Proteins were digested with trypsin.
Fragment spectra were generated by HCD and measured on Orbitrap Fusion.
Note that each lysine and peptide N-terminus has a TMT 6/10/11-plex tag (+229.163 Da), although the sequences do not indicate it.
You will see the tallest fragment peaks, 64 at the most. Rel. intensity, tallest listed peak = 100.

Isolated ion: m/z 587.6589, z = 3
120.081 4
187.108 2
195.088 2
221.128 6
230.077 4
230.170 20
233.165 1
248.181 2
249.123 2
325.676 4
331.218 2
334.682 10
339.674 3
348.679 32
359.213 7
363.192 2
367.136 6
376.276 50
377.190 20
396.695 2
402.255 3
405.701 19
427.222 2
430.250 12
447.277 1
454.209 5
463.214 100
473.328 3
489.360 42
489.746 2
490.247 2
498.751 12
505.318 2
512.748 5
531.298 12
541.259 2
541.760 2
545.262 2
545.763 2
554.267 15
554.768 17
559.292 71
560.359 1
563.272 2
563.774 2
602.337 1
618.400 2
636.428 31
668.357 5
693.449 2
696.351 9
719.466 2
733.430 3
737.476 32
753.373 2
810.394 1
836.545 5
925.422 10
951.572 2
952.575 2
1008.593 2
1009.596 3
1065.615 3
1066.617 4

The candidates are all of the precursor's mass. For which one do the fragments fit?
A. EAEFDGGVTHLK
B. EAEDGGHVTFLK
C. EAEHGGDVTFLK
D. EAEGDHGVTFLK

It's C: EAEHGGDVTFLK. Count the b and y ions that match: 5 for A, 12 for B, 21 for C and 12 for D.

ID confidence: 99%
Peaks accounted for: imm(F) 120.081; HG internal 195.088; TF-CO internal 221.128; GGD internal 230.077; whole tag 230.170; TF internal 249.123; a1 331.218; b4-H2O^2+ 339.674; b4^2+ 348.679; b1 359.213; HGGD internal 367.136; y1 376.276; b5^2+ 377.190; b6-H2O^2+ 396.695; a2 402.255; b6^2+ 405.701; b2 430.250; b7-H2O^2+ 454.209; b7^2+ 463.214; y2 489.360; b8^2+ 512.748; a3 531.298; b9-H2O^2+ 554.267; b9-H2O^2+ isotope 554.768; b3 559.292; b9^2+ 563.272; b9^2+ isotope 563.774; y3 636.428; a4 668.357; b4 696.351; y4-H2O 719.466; y4 737.476; b5 753.373; b6 810.394; y5 836.545; b7 925.422; y6 951.572; y6 isotope 952.575; y7 1008.593; y7 isotope 1009.596; y8 1065.615; y8 isotope 1066.617